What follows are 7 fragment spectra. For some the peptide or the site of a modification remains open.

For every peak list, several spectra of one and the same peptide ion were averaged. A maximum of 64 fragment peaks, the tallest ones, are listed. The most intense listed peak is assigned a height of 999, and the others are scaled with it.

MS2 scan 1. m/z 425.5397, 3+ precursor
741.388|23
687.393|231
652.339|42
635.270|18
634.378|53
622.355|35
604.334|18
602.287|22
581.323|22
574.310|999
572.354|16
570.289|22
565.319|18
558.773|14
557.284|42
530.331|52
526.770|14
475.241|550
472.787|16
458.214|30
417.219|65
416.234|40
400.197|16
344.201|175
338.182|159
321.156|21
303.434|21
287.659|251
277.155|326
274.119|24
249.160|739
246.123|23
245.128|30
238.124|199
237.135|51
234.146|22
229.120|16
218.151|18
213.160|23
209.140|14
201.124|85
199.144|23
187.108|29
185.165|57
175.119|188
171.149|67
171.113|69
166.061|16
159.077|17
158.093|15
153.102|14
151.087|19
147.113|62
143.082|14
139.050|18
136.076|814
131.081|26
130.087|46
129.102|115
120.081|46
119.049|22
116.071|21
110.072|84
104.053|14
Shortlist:
  ASDLM(ox)HLEQSK (confidence 90%)
Calculated mass: 1273.5973 Da | Backbone bonds with an ion: 7 of 10
Peak labels:
741.388|23 <y6>
687.393|231 <none>
652.339|42 <none>
635.270|18 <none>
634.378|53 <none>
622.355|35 <none>
604.334|18 <y5>
602.287|22 <y10(2+)>
581.323|22 <none>
574.310|999 <none>
572.354|16 <none>
570.289|22 <y10-CH4SO(2+)>
565.319|18 <none>
558.773|14 <y9(2+)>
557.284|42 <none>
530.331|52 <none>
526.770|14 <y9-CH4SO(2+)>
475.241|550 <none>
472.787|16 <none>
458.214|30 <none>
417.219|65 <none>
416.234|40 <none>
400.197|16 <none>
344.201|175 <none>
338.182|159 <none>
321.156|21 <none>
303.434|21 <none>
287.659|251 <none>
277.155|326 <none>
274.119|24 <none>
249.160|739 <none>
246.123|23 <y4(2+)>
245.128|30 <none>
238.124|199 <none>
237.135|51 <none>
234.146|22 <y2>
229.120|16 <none>
218.151|18 <none>
213.160|23 <none>
209.140|14 <none>
201.124|85 <none>
199.144|23 <none>
187.108|29 <none>
185.165|57 <none>
175.119|188 <none>
171.149|67 <none>
171.113|69 <none>
166.061|16 <none>
159.077|17 <b2>
158.093|15 <none>
153.102|14 <none>
151.087|19 <none>
147.113|62 <y1>
143.082|14 <none>
139.050|18 <none>
136.076|814 <none>
131.081|26 <a2>
130.087|46 <y1-NH3>
129.102|115 <y1-H2O>
120.081|46 <none>
119.049|22 <none>
116.071|21 <none>
110.072|84 <imm(H)>
104.053|14 <imm(M)>

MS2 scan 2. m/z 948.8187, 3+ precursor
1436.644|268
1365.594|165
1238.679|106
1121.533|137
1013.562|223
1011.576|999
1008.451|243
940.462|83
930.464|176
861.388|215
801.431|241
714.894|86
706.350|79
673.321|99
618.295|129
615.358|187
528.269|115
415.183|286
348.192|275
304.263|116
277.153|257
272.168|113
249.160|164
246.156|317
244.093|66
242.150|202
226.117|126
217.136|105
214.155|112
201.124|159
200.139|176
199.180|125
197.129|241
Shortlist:
  DALDIASDYEN(deam)ISVVNIPLWGGVVQR (confidence 50%)
  DALDIASDYENISVVN(deam)IPLWGGVVQR (confidence 5%)
Peak labels for the leading candidate:
1436.644|268 <none>
1365.594|165 <none>
1238.679|106 <none>
1121.533|137 <none>
1013.562|223 <none>
1011.576|999 <y9>
1008.451|243 <none>
940.462|83 <none>
930.464|176 <none>
861.388|215 <none>
801.431|241 <y7>
714.894|86 <none>
706.350|79 <none>
673.321|99 <none>
618.295|129 <none>
615.358|187 <y6>
528.269|115 <b5>
415.183|286 <b4>
348.192|275 <none>
304.263|116 <none>
277.153|257 <none>
272.168|113 <none>
249.160|164 <none>
246.156|317 <none>
244.093|66 <none>
242.150|202 <none>
226.117|126 <none>
217.136|105 <none>
214.155|112 <none>
201.124|159 <none>
200.139|176 <none>
199.180|125 <none>
197.129|241 <none>

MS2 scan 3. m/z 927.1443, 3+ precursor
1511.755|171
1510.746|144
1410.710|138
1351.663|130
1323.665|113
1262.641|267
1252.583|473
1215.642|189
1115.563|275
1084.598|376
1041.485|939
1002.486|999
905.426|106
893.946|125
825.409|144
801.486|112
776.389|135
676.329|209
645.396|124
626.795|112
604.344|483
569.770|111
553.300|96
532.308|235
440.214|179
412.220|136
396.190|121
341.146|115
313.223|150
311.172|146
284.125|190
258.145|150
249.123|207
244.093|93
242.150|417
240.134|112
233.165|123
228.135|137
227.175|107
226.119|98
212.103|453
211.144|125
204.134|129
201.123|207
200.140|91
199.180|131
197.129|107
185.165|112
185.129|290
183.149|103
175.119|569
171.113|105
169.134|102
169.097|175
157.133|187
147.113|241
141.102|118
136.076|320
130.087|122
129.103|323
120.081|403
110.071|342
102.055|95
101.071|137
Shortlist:
  DEVRPIDTDPN(deam)VLVMPADGVISQLGK (confidence 90%)
Calculated mass: 2778.4110 Da | Backbone bonds with an ion: 10 of 25 | Species: Escherichia coli
Peak labels:
1511.755|171 <none>
1510.746|144 <none>
1410.710|138 <none>
1351.663|130 <none>
1323.665|113 <none>
1262.641|267 <none>
1252.583|473 <none>
1215.642|189 <y12>
1115.563|275 <b21-H2O(2+)>
1084.598|376 <y11>
1041.485|939 <b9>
1002.486|999 <none>
905.426|106 <none>
893.946|125 <none>
825.409|144 <b7>
801.486|112 <y8>
776.389|135 <none>
676.329|209 <none>
645.396|124 <y6>
626.795|112 <none>
604.344|483 <none>
569.770|111 <b10(2+)>
553.300|96 <int(PADGVI)>
532.308|235 <y5>
440.214|179 <int(PADGV)>
412.220|136 <none>
396.190|121 <none>
341.146|115 <int(PADG)>
313.223|150 <none>
311.172|146 <none>
284.125|190 <int(PAD)>
258.145|150 <y5-NH3(2+)>
249.123|207 <none>
244.093|93 <int(ADG)>
242.150|417 <none>
240.134|112 <none>
233.165|123 <none>
228.135|137 <none>
227.175|107 <none>
226.119|98 <none>
212.103|453 <none>
211.144|125 <none>
204.134|129 <y2>
201.123|207 <none>
200.140|91 <none>
199.180|131 <none>
197.129|107 <none>
185.165|112 <none>
185.129|290 <none>
183.149|103 <none>
175.119|569 <none>
171.113|105 <none>
169.134|102 <none>
169.097|175 <none>
157.133|187 <none>
147.113|241 <y1>
141.102|118 <none>
136.076|320 <none>
130.087|122 <y1-NH3>
129.103|323 <y1-H2O>
120.081|403 <none>
110.071|342 <none>
102.055|95 <imm(E)>
101.071|137 <imm(Q)>

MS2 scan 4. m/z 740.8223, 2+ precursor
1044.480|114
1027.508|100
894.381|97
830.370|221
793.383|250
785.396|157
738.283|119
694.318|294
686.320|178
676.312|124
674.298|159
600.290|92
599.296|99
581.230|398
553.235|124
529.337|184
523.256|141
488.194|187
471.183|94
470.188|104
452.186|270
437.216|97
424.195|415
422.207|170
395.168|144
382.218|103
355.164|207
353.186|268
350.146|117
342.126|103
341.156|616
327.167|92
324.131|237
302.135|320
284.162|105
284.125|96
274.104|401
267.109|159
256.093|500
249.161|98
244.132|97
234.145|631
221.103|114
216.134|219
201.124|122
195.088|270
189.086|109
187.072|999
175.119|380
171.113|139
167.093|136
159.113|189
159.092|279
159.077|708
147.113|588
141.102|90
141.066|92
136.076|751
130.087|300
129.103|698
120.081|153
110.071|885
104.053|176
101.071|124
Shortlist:
  DASVDVGVSYM(ox)HGQ (confidence 99%)
Calculated mass: 1479.6300 Da | Backbone bonds with an ion: 7 of 13 | Species: Escherichia coli
Peak labels:
1044.480|114 <y10-CH4SO>
1027.508|100 <none>
894.381|97 <y8>
830.370|221 <b9>
793.383|250 <none>
785.396|157 <none>
738.283|119 <y6>
694.318|294 <none>
686.320|178 <none>
676.312|124 <none>
674.298|159 <y13-H2O(2+)>
600.290|92 <none>
599.296|99 <none>
581.230|398 <none>
553.235|124 <none>
529.337|184 <none>
523.256|141 <none>
488.194|187 <b5>
471.183|94 <none>
470.188|104 <b5-H2O>
452.186|270 <none>
437.216|97 <none>
424.195|415 <y4-CH4SO>
422.207|170 <none>
395.168|144 <none>
382.218|103 <none>
355.164|207 <b4-H2O>
353.186|268 <none>
350.146|117 <none>
342.126|103 <int(M(ox)HG)>
341.156|616 <y3>
327.167|92 <none>
324.131|237 <y3-NH3>
302.135|320 <int(SVD)>
284.162|105 <none>
284.125|96 <int(SVD-H2O)>
274.104|401 <b3>
267.109|159 <none>
256.093|500 <b3-H2O>
249.161|98 <none>
244.132|97 <int(GVS)>
234.145|631 <none>
221.103|114 <none>
216.134|219 <none>
201.124|122 <none>
195.088|270 <int(HG)>
189.086|109 <none>
187.072|999 <b2>
175.119|380 <none>
171.113|139 <none>
167.093|136 <int(HG-CO)>
159.113|189 <none>
159.092|279 <none>
159.077|708 <a2>
147.113|588 <none>
141.102|90 <none>
141.066|92 <none>
136.076|751 <imm(Y)>
130.087|300 <none>
129.103|698 <none>
120.081|153 <none>
110.071|885 <imm(H)>
104.053|176 <imm(M)>
101.071|124 <imm(Q)>

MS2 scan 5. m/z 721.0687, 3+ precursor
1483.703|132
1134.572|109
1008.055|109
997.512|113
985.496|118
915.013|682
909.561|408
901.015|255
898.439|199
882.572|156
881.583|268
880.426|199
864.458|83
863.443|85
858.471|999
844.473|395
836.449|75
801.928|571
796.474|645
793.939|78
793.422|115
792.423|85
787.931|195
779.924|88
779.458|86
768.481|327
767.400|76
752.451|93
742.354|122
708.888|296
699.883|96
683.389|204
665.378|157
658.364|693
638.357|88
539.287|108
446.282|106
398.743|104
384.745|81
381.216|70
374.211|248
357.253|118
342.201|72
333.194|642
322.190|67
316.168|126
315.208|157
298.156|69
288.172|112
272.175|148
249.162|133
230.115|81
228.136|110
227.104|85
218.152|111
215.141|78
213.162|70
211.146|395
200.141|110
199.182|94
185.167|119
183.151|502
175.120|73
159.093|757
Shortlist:
  ARRGELLFGTVDTWLIWK (confidence 90%)
Calculated mass: 2160.1844 Da | Backbone bonds with an ion: 8 of 17 | Species: Escherichia coli
Peak labels:
1483.703|132 <none>
1134.572|109 <none>
1008.055|109 <b17(2+)>
997.512|113 <none>
985.496|118 <none>
915.013|682 <b16(2+)>
909.561|408 <none>
901.015|255 <none>
898.439|199 <none>
882.572|156 <none>
881.583|268 <none>
880.426|199 <none>
864.458|83 <none>
863.443|85 <none>
858.471|999 <b15(2+)>
844.473|395 <none>
836.449|75 <none>
801.928|571 <b14(2+)>
796.474|645 <none>
793.939|78 <none>
793.422|115 <b14-NH3(2+)>
792.423|85 <none>
787.931|195 <none>
779.924|88 <none>
779.458|86 <b7-NH3>
768.481|327 <none>
767.400|76 <none>
752.451|93 <none>
742.354|122 <none>
708.888|296 <b13(2+)>
699.883|96 <b13-H2O(2+)>
683.389|204 <none>
665.378|157 <none>
658.364|693 <b12(2+)>
638.357|88 <none>
539.287|108 <none>
446.282|106 <y3>
398.743|104 <b7(2+)>
384.745|81 <none>
381.216|70 <none>
374.211|248 <none>
357.253|118 <none>
342.201|72 <b6(2+)>
333.194|642 <y2>
322.190|67 <none>
316.168|126 <y2-NH3>
315.208|157 <none>
298.156|69 <none>
288.172|112 <none>
272.175|148 <none>
249.162|133 <none>
230.115|81 <none>
228.136|110 <none>
227.104|85 <none>
218.152|111 <none>
215.141|78 <none>
213.162|70 <none>
211.146|395 <none>
200.141|110 <none>
199.182|94 <none>
185.167|119 <none>
183.151|502 <none>
175.120|73 <none>
159.093|757 <imm(W)>

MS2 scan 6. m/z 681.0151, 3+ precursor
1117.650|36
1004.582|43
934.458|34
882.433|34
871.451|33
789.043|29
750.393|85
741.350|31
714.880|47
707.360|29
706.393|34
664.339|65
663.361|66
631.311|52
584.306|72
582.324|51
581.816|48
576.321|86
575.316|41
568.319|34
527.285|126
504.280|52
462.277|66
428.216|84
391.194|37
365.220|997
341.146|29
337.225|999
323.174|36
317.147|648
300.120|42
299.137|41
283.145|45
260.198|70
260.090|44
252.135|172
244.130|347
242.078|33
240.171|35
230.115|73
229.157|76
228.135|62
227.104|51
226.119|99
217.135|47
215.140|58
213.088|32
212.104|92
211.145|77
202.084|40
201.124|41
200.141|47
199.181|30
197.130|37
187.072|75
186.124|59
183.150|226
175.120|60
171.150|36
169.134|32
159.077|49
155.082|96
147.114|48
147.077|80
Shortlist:
  DALNQAADDLNQRLQDLK (confidence 90%)
Calculated mass: 2040.0236 Da | Backbone bonds with an ion: 6 of 17 | Species: Escherichia coli
Peak labels:
1117.650|36 <none>
1004.582|43 <none>
934.458|34 <none>
882.433|34 <none>
871.451|33 <y15(2+)>
789.043|29 <none>
750.393|85 <y13(2+)>
741.350|31 <none>
714.880|47 <y12(2+)>
707.360|29 <none>
706.393|34 <none>
664.339|65 <none>
663.361|66 <none>
631.311|52 <none>
584.306|72 <none>
582.324|51 <none>
581.816|48 <none>
576.321|86 <none>
575.316|41 <none>
568.319|34 <none>
527.285|126 <none>
504.280|52 <none>
462.277|66 <none>
428.216|84 <none>
391.194|37 <none>
365.220|997 <none>
341.146|29 <none>
337.225|999 <none>
323.174|36 <none>
317.147|648 <none>
300.120|42 <none>
299.137|41 <none>
283.145|45 <none>
260.198|70 <y2>
260.090|44 <none>
252.135|172 <none>
244.130|347 <none>
242.078|33 <none>
240.171|35 <none>
230.115|73 <none>
229.157|76 <none>
228.135|62 <none>
227.104|51 <none>
226.119|99 <none>
217.135|47 <none>
215.140|58 <none>
213.088|32 <none>
212.104|92 <none>
211.145|77 <none>
202.084|40 <none>
201.124|41 <none>
200.141|47 <none>
199.181|30 <none>
197.130|37 <none>
187.072|75 <b2>
186.124|59 <none>
183.150|226 <none>
175.120|60 <none>
171.150|36 <none>
169.134|32 <none>
159.077|49 <a2>
155.082|96 <none>
147.114|48 <y1>
147.077|80 <none>

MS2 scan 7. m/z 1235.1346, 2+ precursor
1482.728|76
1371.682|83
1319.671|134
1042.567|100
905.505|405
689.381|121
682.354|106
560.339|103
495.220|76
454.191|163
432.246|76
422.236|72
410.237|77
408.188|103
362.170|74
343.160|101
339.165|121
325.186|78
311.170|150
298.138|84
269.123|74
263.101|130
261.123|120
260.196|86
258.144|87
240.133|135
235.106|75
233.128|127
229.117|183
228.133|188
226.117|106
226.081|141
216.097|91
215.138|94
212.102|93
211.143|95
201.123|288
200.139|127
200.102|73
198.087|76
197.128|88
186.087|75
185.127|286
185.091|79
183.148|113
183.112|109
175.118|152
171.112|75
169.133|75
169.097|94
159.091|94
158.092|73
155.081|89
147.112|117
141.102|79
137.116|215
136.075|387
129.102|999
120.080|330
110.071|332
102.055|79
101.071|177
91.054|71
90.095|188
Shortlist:
  DLKAN(deam)GANTVIGPLNWDEKGDLK (confidence 75%)
  DLKANGAN(deam)TVIGPLNWDEKGDLK (confidence 15%)
Species: Escherichia coli
Peak labels for the leading candidate:
1482.728|76 <none>
1371.682|83 <y12>
1319.671|134 <none>
1042.567|100 <none>
905.505|405 <none>
689.381|121 <y6>
682.354|106 <none>
560.339|103 <y5>
495.220|76 <none>
454.191|163 <none>
432.246|76 <y4>
422.236|72 <none>
410.237|77 <b4-H2O>
408.188|103 <none>
362.170|74 <none>
343.160|101 <none>
339.165|121 <none>
325.186|78 <none>
311.170|150 <none>
298.138|84 <none>
269.123|74 <none>
263.101|130 <none>
261.123|120 <none>
260.196|86 <y2>
258.144|87 <none>
240.133|135 <none>
235.106|75 <none>
233.128|127 <none>
229.117|183 <b2>
228.133|188 <none>
226.117|106 <none>
226.081|141 <none>
216.097|91 <none>
215.138|94 <none>
212.102|93 <none>
211.143|95 <none>
201.123|288 <a2>
200.139|127 <none>
200.102|73 <none>
198.087|76 <none>
197.128|88 <none>
186.087|75 <none>
185.127|286 <none>
185.091|79 <none>
183.148|113 <none>
183.112|109 <none>
175.118|152 <none>
171.112|75 <none>
169.133|75 <none>
169.097|94 <none>
159.091|94 <imm(W)>
158.092|73 <none>
155.081|89 <none>
147.112|117 <y1>
141.102|79 <none>
137.116|215 <none>
136.075|387 <none>
129.102|999 <y1-H2O>
120.080|330 <none>
110.071|332 <none>
102.055|79 <imm(E)>
101.071|177 <none>
91.054|71 <none>
90.095|188 <none>

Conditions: In terms of species, the sample is from Escherichia coli. Tandem mass spectra were obtained by HCD.